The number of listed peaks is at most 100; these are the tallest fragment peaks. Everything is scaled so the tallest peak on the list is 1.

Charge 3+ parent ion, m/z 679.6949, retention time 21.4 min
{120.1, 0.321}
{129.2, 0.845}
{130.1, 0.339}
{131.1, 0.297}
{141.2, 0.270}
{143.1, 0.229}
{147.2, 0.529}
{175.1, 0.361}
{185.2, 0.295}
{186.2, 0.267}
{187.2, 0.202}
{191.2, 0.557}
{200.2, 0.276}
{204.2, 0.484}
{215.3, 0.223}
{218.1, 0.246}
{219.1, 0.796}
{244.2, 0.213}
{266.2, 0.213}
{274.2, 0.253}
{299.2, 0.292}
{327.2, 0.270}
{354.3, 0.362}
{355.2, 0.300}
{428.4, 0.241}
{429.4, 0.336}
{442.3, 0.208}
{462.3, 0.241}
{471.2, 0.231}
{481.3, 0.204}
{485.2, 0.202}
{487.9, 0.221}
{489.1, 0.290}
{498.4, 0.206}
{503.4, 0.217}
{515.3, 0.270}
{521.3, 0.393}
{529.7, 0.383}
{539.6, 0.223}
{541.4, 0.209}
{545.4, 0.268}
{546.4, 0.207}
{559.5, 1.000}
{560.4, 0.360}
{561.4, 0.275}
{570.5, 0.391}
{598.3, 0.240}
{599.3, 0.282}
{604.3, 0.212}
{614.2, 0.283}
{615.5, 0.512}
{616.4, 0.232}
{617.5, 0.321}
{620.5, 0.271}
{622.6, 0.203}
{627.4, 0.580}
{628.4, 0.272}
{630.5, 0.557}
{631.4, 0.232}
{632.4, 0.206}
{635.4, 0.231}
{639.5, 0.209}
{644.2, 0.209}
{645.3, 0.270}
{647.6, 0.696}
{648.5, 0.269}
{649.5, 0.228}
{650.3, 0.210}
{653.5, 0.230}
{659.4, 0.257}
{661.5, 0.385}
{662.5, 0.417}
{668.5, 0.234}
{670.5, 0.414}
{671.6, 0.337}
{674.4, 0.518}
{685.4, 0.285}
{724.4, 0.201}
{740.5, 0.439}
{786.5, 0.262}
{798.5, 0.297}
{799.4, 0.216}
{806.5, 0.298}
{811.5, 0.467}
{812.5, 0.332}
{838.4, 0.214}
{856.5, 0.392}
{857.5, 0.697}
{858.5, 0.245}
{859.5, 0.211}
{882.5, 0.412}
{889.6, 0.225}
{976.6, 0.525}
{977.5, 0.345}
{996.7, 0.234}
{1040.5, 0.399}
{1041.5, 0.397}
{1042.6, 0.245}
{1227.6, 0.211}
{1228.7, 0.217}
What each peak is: 147.2 (y1 +K), 218.1 (y2 +A), 355.2 (y3 +H), 442.3 (y4 +S), 570.5 (y5 +K), 685.4 (y6 +D), 798.5 (y7 +I), 521.3 (y9 2+ +NE), 614.2 (y11 2+ +AN), 627.4 (b5), 740.5 (b6 +L), 811.5 (b7 +A), 882.5 (b8 +A), 996.7 (b9 +N), 620.5 (b11 2+ +NE), 129.2 (y1-H2O), 200.2 (y2-H2O or b3 2+), 628.4 (b5 isotope)
Leading candidate: LREEVLAANNEIDKSHAK (prob. 0.98)
Elemental formula: C86H145N27O30 | Calculated mass: 2036.0651 Da | Matched intensity: 21% | Bonds covered: 12 of 17 | Neutral mass: 2036.063 Da

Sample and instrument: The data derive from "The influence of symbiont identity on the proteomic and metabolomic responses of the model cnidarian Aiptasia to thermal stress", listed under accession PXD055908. Sample origin: Exaiptasia diaphana. Sample conditions: material: host tissue fraction (symbionts removed). The proteins had been digested by trypsin. The measurements used Orbitrap Fusion Lumos as the mass spectrometer and HCD for fragmentation. Fragment tolerance: 0.5 m/z.